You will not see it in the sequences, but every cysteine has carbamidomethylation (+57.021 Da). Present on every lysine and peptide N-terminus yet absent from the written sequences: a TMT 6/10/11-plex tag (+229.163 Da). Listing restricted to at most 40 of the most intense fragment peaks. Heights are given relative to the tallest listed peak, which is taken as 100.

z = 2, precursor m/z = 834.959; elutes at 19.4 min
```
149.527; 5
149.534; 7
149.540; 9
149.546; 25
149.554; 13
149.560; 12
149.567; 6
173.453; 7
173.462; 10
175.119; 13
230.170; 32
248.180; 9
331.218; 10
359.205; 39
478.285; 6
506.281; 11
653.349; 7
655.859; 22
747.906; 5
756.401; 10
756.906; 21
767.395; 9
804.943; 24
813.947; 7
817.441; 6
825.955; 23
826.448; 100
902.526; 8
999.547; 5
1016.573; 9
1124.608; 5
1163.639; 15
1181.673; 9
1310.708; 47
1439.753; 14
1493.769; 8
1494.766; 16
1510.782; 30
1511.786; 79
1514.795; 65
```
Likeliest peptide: EFFNGKEPSR
P(correct): 0.99
Modified residues: only the fixed ones
Elemental formula: C70[13C]8H119N17[15N]2O21
Calculated monoisotopic mass: 1667.9037 Da
Explained intensity: 49%
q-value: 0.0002
Protein's organism: Homo sapiens
Order taken from the database: E1-F2, G5-K6, P8-S9
Fragment matches: 826.448 [precursor-NH3++] | 1310.708 [b7] | 359.205 [y3] | 230.170 [intact tag] | 825.955 [precursor-H2O++] | 655.859 [b7++] | 1163.639 [y8] | 175.119 [y1] | 506.281 [b2] | 331.218 [a1] | 1016.573 [y7] | 1181.673 [b6] | 767.395 [b4] | 902.526 [y6] | 653.349 [b3] | 478.285 [a2] | 747.906 [b9++] | 999.547 [y7-NH3]

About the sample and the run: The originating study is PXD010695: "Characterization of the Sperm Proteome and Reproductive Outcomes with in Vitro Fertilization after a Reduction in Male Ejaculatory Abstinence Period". Sample from Homo sapiens. The sample: material: sperm from semen; clinical group: normal. The enzyme used for digestion was trypsin. MS instrument: Orbitrap Fusion | fragmentation: HCD.